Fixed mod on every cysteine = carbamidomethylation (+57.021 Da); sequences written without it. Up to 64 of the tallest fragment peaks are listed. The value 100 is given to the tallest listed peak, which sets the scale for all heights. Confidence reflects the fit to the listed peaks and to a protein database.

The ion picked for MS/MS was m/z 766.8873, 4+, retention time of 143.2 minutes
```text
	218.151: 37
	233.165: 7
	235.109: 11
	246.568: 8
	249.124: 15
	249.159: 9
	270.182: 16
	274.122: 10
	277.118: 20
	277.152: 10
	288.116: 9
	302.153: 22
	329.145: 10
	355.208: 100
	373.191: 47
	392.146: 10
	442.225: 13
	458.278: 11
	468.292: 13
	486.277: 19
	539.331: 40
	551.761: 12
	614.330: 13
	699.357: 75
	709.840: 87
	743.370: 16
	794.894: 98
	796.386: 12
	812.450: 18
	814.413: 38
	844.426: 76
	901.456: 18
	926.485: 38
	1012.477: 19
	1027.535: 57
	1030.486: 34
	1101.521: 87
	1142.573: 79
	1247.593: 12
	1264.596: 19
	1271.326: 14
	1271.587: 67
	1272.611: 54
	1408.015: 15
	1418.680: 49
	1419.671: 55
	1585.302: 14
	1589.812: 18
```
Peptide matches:
- AVMALQEASEAYLVGLFEDTNLCAIHAK (prob. 99%)
Theoretical neutral mass: 3063.5045 Da; Backbone bonds with an ion: 23 of 27; Observed mass: 3063.520 Da; Order not fixed by the main ion series: A1-M3, G15-L16, A27-K28
Ion assignments:
m/z 355.208: y3
m/z 794.894: y14++
m/z 1101.521: b11
m/z 709.840: y12++
m/z 1142.573: y10
m/z 844.426: y15++
m/z 699.357: y6
m/z 1271.587: y11
m/z 1027.535: y9
m/z 1418.680: y12
m/z 373.191: b4
m/z 539.331: y5
m/z 926.485: y8
m/z 814.413: b8
m/z 218.151: y2
m/z 1030.486: b10
m/z 302.153: b3
m/z 277.118: int. FE
m/z 1264.596: b12
m/z 1012.477: b10-H2O
m/z 486.277: b5
m/z 901.456: b9
m/z 812.450: y7
m/z 743.370: b7
m/z 270.182: int. LVG
m/z 249.124: int. FE-CO
m/z 614.330: b6
m/z 468.292: y4
m/z 235.109: int. AY
m/z 458.278: a5
m/z 274.122: int. LC
m/z 329.145: int. QEA
m/z 392.146: int. FED
m/z 288.116: int. EAS

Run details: Species: Mus musculus. Sample details: strain: A20; tumor type: B cell lymphoma; extract: membrane-enriched fraction. Cleavage enzyme: trypsin. Data were collected with HCD fragmentation on Q Exactive.